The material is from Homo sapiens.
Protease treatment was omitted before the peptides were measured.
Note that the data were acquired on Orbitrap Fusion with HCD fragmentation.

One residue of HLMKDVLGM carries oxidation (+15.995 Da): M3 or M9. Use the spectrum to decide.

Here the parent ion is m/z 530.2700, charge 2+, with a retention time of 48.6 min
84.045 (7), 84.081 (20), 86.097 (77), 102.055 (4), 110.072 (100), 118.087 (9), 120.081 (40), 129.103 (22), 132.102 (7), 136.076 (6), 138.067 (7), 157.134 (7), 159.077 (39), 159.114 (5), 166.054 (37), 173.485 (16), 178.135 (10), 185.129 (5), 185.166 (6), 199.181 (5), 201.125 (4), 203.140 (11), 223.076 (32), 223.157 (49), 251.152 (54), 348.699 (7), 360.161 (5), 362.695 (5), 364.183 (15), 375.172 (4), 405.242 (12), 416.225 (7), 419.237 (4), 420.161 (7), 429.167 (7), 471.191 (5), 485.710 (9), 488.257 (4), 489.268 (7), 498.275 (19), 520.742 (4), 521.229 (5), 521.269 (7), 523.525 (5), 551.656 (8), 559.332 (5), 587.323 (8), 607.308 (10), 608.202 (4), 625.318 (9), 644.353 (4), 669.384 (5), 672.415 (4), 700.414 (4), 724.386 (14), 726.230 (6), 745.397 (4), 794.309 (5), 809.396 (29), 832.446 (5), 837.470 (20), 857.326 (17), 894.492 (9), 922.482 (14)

HLMKDVLGM(ox), with M9 as the site. Agreement with y1 at 166.054, y2 at 223.076 and b7 at 837.470 is found for M9 but not for M3.

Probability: 0.99
Fragment ions: imm K-NH3 at 84.081, imm L/I at 86.097, y1-CH4SO at 102.055, imm H at 110.072, y2-CH4SO at 159.077, y1 at 166.054, y2 at 223.076, a2 at 223.157, b2 at 251.152, b6^2 at 362.695, b3-H2O at 364.183, internal-MKD at 375.172, b7^2 at 419.237, internal-LMKD at 488.257, parent-CH4SO^2 at 498.275, parent-H2O^2 at 521.269, b5-H2O at 607.308, b5 at 625.318, b6 at 724.386, y7-CH4SO at 745.397, y7 at 809.396, b7 at 837.470, b8 at 894.492, y8 at 922.482